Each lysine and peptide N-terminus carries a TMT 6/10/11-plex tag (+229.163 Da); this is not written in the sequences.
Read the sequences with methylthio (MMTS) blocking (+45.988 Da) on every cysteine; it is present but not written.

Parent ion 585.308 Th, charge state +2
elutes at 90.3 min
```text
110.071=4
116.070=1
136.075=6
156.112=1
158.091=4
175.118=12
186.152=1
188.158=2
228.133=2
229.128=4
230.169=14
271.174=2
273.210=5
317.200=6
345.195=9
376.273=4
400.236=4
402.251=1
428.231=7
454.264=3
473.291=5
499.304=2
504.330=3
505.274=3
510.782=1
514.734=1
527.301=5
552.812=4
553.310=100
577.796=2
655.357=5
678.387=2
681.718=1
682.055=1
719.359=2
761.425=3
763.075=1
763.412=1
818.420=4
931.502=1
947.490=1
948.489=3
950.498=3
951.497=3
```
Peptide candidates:
1. DM[+15.9949]VQYLR [0.95]
Modified residues: oxidation on M2 | Chemical formula: C48[13C]4H85N12[15N]O15S | Explained intensity: 72% | Bonds covered: 4 of 6 | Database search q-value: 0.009 | Order taken from the database: V3-Q4, Y5-L6
Fragment annotation:
  553.310 parent-CH4SO^2+
  230.169 intact tag
  175.118 y1
  345.195 b1
  428.231 b2-CH4SO
  317.200 a1
  136.075 immonium Y
  655.357 b4-CH4SO
  527.301 b3-CH4SO
  818.420 b5-CH4SO
  158.091 y1-NH3
  761.425 y6-CH4SO
  678.387 y5
  271.174 y2-NH3
  719.359 b4

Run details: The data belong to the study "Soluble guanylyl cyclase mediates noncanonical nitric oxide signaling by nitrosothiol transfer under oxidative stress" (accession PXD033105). The study covers Mus musculus and Rattus norvegicus. Digested with trypsin. The measurements were made on Q Exactive HF.